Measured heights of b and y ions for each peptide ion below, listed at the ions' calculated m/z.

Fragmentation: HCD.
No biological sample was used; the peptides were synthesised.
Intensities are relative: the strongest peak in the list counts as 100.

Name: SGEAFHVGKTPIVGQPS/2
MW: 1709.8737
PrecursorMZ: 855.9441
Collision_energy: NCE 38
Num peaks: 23
106.050 5 y1
145.061 6 b2
203.103 100 y2
274.103 17 b3
331.161 1 y3
345.140 11 b4
492.209 6 b5
507.754 2 b10^2+
556.280 4 b11^2+
612.822 1 b12^2+
629.268 44 b6
662.356 1 b13^2+
697.388 2 y7
728.336 30 b7
785.358 9 b8
913.453 7 b9
983.552 1 y10
1014.500 5 b10
1111.553 1 b11
1224.637 2 b12
1323.706 1 b13
1380.727 1 b14
1508.786 1 b15

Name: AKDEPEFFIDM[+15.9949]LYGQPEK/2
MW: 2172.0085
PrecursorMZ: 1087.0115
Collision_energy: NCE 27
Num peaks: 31
147.113 9 y1
200.139 17 b2
315.166 16 b3
373.208 100 y3
444.209 54 b4
501.267 6 y4
541.262 4 b5
558.288 27 y5
670.297 14 b11^2+
670.304 14 b6
721.352 17 y6
817.373 23 b7
834.436 11 y7
865.411 19 y14^2+
929.932 6 y15^2+
964.441 17 b8
981.471 24 y8
1077.525 16 b9
1096.498 28 y9
1192.552 21 b10
1209.582 18 y10
1356.650 22 y11
1452.672 7 b12
1503.719 13 y12
1615.735 9 b13
1632.761 6 y13
1672.756 5 b14
1729.814 39 y14
1800.815 25 b15
1858.857 6 y15
1973.884 6 y16

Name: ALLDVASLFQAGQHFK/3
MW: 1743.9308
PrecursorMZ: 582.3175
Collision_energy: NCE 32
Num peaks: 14
147.113 67 y1
185.128 100 b2
431.240 32 y3
581.804 43 y10^2+
616.320 47 y5
617.322 20 y11^2+
687.357 70 y6
724.370 44 y13^2+
780.912 56 y14^2+
815.416 35 y7
962.484 94 y8
1075.568 31 y9
1162.600 43 y10
1233.637 21 y11

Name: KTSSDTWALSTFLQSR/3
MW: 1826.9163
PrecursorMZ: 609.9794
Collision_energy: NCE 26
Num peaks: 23
159.095 14 b3^2+
175.119 3 y1
262.151 13 y2
325.685 6 y5^2+
376.208 7 y6^2+
390.210 28 y3
403.688 13 b7^2+
419.725 2 y7^2+
439.206 24 b8^2+
495.748 12 b9^2+
503.294 57 y4
539.264 8 b10^2+
620.289 15 b6
650.362 59 y5
751.410 53 y6
806.368 31 b7
838.442 90 y7
877.405 100 b8
951.526 23 y8
990.489 22 b9
1022.563 7 y9
1077.521 7 b10
1178.569 3 b11

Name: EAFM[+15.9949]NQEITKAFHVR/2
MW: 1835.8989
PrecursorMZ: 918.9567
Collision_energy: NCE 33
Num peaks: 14
175.119 59 y1
201.087 28 b2
274.187 29 y2
348.155 17 b3
411.246 52 y3
558.315 49 y4
629.352 90 y5
671.865 18 y11^2+
757.447 43 y6
858.494 100 y7
971.578 62 y8
1100.621 70 y9
1228.680 44 y10
1342.723 46 y11

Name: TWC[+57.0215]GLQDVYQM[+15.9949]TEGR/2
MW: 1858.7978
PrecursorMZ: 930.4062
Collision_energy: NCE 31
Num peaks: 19
175.119 5 y1
232.140 36 y2
288.134 84 b2
361.183 20 y3
448.165 22 b3
462.231 30 y4
505.186 19 b4
609.266 31 y5
618.270 15 b5
737.325 48 y6
786.843 27 y13^2+
861.356 6 b7
900.388 100 y7
999.456 44 y8
1114.483 75 y9
1242.542 75 y10
1355.626 12 y11
1412.647 48 y12
1572.678 29 y13

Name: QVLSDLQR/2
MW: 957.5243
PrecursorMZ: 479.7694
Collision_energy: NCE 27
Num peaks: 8
175.119 18 y1
228.134 16 b2
303.178 9 y2
366.206 12 y6^2+
416.262 22 y3
531.289 27 y4
618.321 87 y5
731.405 100 y6

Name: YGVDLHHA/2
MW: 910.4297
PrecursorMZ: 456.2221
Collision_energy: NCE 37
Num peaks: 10
221.092 42 b2
227.114 100 y2
296.646 2 y5^2+
364.173 39 y3
374.690 2 y7^2+
435.187 4 b4
477.257 27 y4
592.284 31 y5
691.352 6 y6
748.374 25 y7

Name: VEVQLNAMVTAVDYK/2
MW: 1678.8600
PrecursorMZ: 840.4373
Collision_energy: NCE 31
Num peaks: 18
147.113 20 y1
229.118 100 b2
310.176 34 y2
328.187 26 b3
425.203 33 y3
456.245 22 b4
524.271 15 y4
569.329 10 b5
595.309 18 y5
696.356 42 y6
754.409 8 b7
795.425 24 y7
926.465 35 y8
997.502 31 y9
1111.545 63 y10
1224.629 48 y11
1352.688 21 y12
1451.756 6 y13

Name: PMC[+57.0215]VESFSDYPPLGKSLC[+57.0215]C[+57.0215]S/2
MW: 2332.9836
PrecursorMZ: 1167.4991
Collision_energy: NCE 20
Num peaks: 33
229.101 2 b2
266.081 5 y2
389.131 12 b3
426.111 22 y3
488.200 15 b4
539.195 4 y4
617.242 20 b5
626.227 6 y5
704.274 8 b6
754.322 4 y6
811.344 23 y7
851.343 8 b7
924.428 2 y8
938.375 5 b8
954.947 3 b17^2+
1021.481 13 y9
1034.963 9 b18^2+
1053.402 32 b9
1114.978 11 b19^2+
1118.533 100 y10
1118.973 3 y19^2+
1216.465 41 b10
1281.597 27 y11
1313.518 3 b11
1396.624 4 y12
1483.656 12 y13
1523.655 6 b13
1630.724 4 y14
1708.771 4 b15
1717.756 8 y15
1846.799 4 y16
1908.887 4 b17
1945.867 2 y17

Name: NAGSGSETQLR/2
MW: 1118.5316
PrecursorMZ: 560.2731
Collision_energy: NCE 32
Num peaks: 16
175.119 13 y1
186.087 47 b2
243.109 9 b3
288.203 6 y2
330.141 3 b4
367.196 1 y6^2+
416.262 6 y3
439.222 2 y8^2+
467.733 4 y9^2+
517.309 21 y4
646.352 17 y5
733.384 20 y6
790.405 47 y7
877.437 34 y8
934.459 100 y9
1005.496 4 y10